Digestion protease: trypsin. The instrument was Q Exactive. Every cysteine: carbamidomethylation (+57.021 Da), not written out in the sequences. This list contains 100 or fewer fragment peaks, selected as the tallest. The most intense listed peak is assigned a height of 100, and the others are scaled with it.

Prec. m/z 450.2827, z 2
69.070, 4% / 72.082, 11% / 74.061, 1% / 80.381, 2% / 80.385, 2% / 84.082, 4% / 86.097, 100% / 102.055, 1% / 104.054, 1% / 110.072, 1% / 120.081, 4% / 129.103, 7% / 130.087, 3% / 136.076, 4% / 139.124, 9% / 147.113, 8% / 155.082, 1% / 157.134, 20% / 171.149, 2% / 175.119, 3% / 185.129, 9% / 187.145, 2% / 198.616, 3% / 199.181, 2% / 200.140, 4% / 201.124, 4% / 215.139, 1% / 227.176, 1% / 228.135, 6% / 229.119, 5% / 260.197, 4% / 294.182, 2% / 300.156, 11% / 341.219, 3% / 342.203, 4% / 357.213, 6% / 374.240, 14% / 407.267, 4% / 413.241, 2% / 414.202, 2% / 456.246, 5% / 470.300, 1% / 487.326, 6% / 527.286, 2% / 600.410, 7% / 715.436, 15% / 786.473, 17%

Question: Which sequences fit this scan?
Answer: IADLINLK (confidence 0.99)

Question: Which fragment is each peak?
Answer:
| m/z | ion |
|---|---|
| 84.082 | imm. K-NH3 |
| 86.097 | imm. L/I |
| 129.103 | y1-H2O |
| 130.087 | y1-NH3 |
| 147.113 | y1 |
| 157.134 | a2 |
| 185.129 | b2 |
| 199.181 | internal-LI-CO |
| 200.140 | internal-IN-CO |
| 201.124 | internal-DL-CO |
| 227.176 | internal-LI |
| 228.135 | internal-IN |
| 229.119 | internal-DL |
| 260.197 | y2 |
| 300.156 | b3 |
| 341.219 | internal-LIN |
| 342.203 | internal-DLI |
| 357.213 | y3-NH3 |
| 374.240 | y3 |
| 413.241 | b4 |
| 456.246 | internal-DLIN |
| 470.300 | y4-NH3 |
| 487.326 | y4 |
| 600.410 | y5 |
| 715.436 | y6 |
| 786.473 | y7 |

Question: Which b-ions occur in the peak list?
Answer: b2, b3 and b4.

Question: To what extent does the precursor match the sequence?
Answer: The mass error is +2.3 ppm, as the calculated m/z is 450.2817.

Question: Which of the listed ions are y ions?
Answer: y1, y2, y3, y4, y5, y6 and y7.

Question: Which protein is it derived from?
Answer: DEAD/DEAH box helicase (FUT82_06630, A0A0B7GQG5, Treponema phagedenis), residues 136 to 143.